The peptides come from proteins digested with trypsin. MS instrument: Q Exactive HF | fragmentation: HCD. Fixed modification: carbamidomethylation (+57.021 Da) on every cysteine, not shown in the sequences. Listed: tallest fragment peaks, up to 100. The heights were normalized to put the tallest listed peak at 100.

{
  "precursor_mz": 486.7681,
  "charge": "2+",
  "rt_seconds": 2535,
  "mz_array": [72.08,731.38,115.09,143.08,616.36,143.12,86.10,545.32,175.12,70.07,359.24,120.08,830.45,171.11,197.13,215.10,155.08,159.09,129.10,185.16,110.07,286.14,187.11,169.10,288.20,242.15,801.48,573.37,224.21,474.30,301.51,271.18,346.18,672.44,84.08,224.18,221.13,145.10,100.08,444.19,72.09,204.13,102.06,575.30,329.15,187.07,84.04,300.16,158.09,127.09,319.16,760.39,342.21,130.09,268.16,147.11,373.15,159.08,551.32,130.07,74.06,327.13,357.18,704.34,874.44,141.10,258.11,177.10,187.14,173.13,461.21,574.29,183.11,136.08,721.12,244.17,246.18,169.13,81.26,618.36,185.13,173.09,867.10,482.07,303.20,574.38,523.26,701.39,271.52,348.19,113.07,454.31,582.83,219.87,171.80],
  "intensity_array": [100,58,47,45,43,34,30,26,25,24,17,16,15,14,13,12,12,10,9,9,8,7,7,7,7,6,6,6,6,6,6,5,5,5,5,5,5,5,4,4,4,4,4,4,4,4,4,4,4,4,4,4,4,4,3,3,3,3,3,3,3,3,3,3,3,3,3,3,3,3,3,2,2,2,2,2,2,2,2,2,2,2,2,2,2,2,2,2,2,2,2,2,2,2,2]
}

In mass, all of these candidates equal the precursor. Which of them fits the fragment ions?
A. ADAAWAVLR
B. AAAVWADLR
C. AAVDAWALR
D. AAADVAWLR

C, peptide AAVDAWALR. b and y ions matched: 5 for A, 4 for B, 10 for C and 6 for D.

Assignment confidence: 99%
Peak labels: {"175.12": "y1", "288.20": "y2", "359.24": "y3", "545.32": "y4", "616.36": "y5", "731.38": "y6", "830.45": "y7", "143.08": "b2", "242.15": "b3", "357.18": "b4", "158.09": "y1-NH3", "271.18": "y2-NH3", "342.21": "y3-NH3", "115.09": "a2", "143.12": "int(AV-CO)", "159.08": "int(DA-CO)", "171.11": "int(AV)", "185.13": "int(AL)", "187.07": "int(DA)", "187.11": "int(VD-CO)", "215.10": "int(VD)", "286.14": "int(AVD)", "373.15": "int(DAW)", "444.19": "int(DAWA)", "72.08": "Imm-V", "86.10": "Imm-L/I", "159.09": "Imm-W"}